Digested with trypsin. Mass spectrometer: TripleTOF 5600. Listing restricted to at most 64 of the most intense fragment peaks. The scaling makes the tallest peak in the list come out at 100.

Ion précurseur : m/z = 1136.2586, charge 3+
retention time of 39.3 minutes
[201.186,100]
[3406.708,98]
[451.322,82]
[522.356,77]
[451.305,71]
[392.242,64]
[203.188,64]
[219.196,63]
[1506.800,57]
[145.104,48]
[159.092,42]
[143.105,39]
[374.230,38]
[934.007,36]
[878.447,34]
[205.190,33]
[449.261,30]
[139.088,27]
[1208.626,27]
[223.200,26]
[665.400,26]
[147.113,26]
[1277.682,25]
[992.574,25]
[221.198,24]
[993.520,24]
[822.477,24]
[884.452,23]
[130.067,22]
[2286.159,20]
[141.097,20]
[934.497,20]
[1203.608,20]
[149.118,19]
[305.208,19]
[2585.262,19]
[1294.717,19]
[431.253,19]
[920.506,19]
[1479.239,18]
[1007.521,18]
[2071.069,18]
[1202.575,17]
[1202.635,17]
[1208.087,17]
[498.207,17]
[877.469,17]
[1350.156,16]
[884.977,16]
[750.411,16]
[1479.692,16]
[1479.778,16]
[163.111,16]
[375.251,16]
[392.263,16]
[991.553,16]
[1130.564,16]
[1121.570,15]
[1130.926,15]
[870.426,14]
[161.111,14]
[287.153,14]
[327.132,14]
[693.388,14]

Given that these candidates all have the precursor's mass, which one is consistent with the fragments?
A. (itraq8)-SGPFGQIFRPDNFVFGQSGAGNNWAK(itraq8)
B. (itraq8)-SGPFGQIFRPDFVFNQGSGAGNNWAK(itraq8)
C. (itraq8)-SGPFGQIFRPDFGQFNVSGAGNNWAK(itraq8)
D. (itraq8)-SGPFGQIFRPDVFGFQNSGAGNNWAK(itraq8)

Selected: A, (itraq8)-SGPFGQIFRPDNFVFGQSGAGNNWAK(itraq8). In terms of matched b and y ions, the counts are 19 for A, 16 for B, 16 for C and 15 for D.

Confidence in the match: firm, 99%
Ions assigned:
  451.322 y1
  522.356 y2
  392.242 b1
  1506.800 b11
  159.092 immonium W
  934.007 b14++
  449.261 b2
  1208.626 y9
  1277.682 b9-NH3
  822.477 y4
  884.452 b13++
  2286.159 b18
  2585.262 b22
  1294.717 b9
  431.253 b2-H2O
  1007.521 b15++
  2071.069 b16
  1350.156 b23++
  750.411 b5
  1479.778 y24++
  991.553 b7
  1130.564 p-NH3+++
  327.132 internal-PDN
  693.388 b4